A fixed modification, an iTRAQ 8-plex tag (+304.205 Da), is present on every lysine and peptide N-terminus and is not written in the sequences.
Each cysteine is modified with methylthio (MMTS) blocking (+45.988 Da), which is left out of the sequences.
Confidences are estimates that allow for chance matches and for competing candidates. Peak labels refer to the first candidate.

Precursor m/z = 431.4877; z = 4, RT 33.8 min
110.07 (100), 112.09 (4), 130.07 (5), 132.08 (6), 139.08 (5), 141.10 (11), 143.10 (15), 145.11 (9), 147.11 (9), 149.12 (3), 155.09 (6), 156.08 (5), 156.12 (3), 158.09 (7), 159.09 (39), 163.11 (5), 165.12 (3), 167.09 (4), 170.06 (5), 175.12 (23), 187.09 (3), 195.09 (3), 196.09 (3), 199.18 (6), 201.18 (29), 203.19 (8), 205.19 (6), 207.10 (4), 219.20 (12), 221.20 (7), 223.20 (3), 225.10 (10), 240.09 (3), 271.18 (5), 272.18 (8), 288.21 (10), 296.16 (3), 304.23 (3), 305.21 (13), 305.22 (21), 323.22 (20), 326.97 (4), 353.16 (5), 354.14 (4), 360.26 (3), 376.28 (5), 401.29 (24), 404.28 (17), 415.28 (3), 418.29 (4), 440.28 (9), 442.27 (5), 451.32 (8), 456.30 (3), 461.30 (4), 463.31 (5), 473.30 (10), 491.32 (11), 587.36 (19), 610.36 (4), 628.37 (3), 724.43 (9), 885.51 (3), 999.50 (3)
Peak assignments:
110.07: immonium H
158.09: y_1-NH3
159.09: immonium W
175.12: y_1
225.10: internal SH
288.21: y_2
305.21: intact tag
353.16: internal SHQ
376.28: a_1
401.29: y_3
404.28: b_1
463.31: a_2
473.30: b_2-H2O
491.32: b_2
587.36: y_4
610.36: b_3-H2O
628.37: b_3
724.43: y_5
Plausible peptides:
- VSHQAGDHWLIR: 99%
Monoisotopic mass: 1721.9268 Da
Precursor mass error: -3.0 ppm
Backbone bonds with an ion: 8 of 11
Source protein: Major vault protein (MVP, Q14764)
Residues: 349-360
Order not shown by the fragments: Q4-D7

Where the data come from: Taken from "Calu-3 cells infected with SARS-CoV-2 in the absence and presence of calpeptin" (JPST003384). Organism(s): Homo sapiens. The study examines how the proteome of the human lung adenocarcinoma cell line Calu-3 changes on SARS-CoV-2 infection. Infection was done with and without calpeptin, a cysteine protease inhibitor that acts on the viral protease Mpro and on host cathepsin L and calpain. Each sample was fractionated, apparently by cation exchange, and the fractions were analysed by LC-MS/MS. Sample details: strain: Calu-3; material: cells. The peptides come from proteins digested with trypsin. Spectra from TripleTOF 5600.